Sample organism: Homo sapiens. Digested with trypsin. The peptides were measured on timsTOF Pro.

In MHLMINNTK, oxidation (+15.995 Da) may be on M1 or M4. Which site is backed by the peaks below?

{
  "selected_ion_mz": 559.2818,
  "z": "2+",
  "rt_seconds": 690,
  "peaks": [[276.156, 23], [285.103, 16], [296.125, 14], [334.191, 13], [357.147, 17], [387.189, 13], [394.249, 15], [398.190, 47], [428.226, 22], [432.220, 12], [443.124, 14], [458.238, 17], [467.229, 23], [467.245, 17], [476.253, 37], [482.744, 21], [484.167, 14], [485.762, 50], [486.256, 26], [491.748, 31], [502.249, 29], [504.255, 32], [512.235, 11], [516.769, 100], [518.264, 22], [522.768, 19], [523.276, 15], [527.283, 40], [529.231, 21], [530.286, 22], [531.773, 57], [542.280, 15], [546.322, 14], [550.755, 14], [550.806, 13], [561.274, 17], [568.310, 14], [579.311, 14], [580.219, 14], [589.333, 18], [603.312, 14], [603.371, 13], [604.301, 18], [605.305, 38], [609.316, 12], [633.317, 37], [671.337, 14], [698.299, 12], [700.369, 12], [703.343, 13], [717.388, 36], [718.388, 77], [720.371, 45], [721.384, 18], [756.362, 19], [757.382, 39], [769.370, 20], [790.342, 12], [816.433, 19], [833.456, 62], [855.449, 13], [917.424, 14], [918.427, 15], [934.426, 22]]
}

The assignment to M1 agrees with b3 at 398.190, y8^2+ at 485.762 and y7 at 833.456, while the assignment to M4 does not. It sits on M1: M(ox)HLMINNTK.

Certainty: 99%
Annotated peaks: 285.103 = b2, 334.191 = b3-CH4SO, 398.190 = b3, 458.238 = y4-H2O, 476.253 = y4, 485.762 = y8^2+, 527.283 = parent-CH4SO^2+, 529.231 = b4, 550.755 = parent-NH3^2+, 589.333 = y5, 703.343 = y6-NH3, 720.371 = y6, 756.362 = b6, 816.433 = y7-NH3, 833.456 = y7